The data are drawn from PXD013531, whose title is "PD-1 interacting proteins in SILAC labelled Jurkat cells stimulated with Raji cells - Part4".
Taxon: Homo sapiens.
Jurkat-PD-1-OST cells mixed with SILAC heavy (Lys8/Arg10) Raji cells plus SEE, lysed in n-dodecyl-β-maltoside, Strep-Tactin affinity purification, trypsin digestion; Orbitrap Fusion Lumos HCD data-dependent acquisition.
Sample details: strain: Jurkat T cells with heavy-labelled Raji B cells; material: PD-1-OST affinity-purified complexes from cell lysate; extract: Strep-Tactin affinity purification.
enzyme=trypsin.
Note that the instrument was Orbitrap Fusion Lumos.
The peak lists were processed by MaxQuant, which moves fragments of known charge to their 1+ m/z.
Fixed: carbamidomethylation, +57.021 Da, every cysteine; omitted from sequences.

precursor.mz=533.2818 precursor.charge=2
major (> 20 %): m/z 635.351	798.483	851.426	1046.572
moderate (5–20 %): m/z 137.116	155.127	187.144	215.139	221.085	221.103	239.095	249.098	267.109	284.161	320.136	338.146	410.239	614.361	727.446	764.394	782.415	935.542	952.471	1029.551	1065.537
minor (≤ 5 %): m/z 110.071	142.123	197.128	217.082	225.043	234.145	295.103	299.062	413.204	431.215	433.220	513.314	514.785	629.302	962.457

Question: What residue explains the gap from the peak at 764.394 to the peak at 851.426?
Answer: Gap 87.032: serine (S), residue mass 87.032.

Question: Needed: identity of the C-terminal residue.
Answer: Arginine, R.

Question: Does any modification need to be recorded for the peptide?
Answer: Yes, it bears a heavy SILAC label on R9.

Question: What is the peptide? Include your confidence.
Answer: LTSEPQPQR(+10.01) (99%)

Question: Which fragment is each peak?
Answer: 187.14 [a2], 197.13 [b2-H2O], 215.14 [b2], 217.08 [internal-SE], 284.16 [b3-H2O], 410.24 [y3], 413.20 [b4-H2O], 431.22 [b4], 635.35 [y5], 764.39 [y6], 851.43 [y7], 952.47 [y8]

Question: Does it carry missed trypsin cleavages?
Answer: Count: 0.

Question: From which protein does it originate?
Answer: Ras-related protein Rab-14 (RAB14, P61106), residues 202 to 210.

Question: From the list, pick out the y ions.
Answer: y3, y5, y6, y7 and y8.